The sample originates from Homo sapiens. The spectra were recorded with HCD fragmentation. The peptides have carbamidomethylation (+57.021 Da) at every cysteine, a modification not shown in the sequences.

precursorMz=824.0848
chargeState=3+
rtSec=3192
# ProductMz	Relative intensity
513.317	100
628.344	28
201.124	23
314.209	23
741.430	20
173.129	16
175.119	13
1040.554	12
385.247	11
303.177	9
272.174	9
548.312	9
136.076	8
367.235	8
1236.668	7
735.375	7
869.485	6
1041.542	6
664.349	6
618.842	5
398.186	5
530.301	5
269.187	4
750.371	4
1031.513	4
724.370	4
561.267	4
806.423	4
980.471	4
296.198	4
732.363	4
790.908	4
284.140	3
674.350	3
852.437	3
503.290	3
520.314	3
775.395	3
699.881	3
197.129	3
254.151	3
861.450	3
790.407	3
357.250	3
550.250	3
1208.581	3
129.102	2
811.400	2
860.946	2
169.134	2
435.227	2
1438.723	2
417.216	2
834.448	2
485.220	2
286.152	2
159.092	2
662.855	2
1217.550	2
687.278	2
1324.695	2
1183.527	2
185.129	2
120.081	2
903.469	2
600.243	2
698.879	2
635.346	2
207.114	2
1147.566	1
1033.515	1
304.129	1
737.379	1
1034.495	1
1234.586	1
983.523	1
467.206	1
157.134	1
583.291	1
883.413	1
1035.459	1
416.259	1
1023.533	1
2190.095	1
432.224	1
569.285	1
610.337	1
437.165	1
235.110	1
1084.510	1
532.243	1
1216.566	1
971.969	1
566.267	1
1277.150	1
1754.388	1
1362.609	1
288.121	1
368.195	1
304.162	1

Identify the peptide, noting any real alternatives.
SLLAYSDPWNSPVGNQLDPIQR - 99%

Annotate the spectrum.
[(136.076, "imm Y"), (157.134, "int LA-CO"), (159.092, "imm W"), (169.134, "int PV-CO"), (173.129, "a2+"), (175.119, "y1+"), (185.129, "int LA"), (197.129, "int PV"), (201.124, "b2+"), (207.114, "int AY-CO"), (235.110, "int AY"), (254.151, "int PVG"), (284.140, "int PW"), (286.152, "y2-NH3+"), (296.198, "b3-H2O+"), (303.177, "y2+"), (314.209, "b3+"), (357.250, "a4+"), (367.235, "b4-H2O+"), (368.195, "int PVGN"), (385.247, "b4+"), (398.186, "int PWN"), (416.259, "y3+"), (435.227, "int LAYS"), (485.220, "int PWNS"), (513.317, "y4+"), (520.314, "a5+"), (530.301, "b5-H2O+"), (548.312, "b5+"), (610.337, "y5-H2O+"), (618.842, "y11++"), (628.344, "y5+"), (635.346, "b6+"), (732.363, "b7-H2O+"), (741.430, "y6+"), (750.371, "b7+"), (852.437, "y15-NH3++"), (860.946, "y15++"), (861.450, "y15++ M+1"), (869.485, "y7+"), (983.523, "y8+"), (1023.533, "y9-NH3+"), (1033.515, "b9+"), (1034.495, "y18-H2O++"), (1040.554, "y9+"), (1216.566, "b11-H2O+"), (1217.550, "b11-NH3+"), (1234.586, "b11+"), (1236.668, "y11+")]

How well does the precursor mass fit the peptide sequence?
The m/z calculates to 824.0836, so the error is +1.5 ppm.

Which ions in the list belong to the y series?
y1, y2, y3, y4, y5, y6, y7, y8, y9, y11 and y15.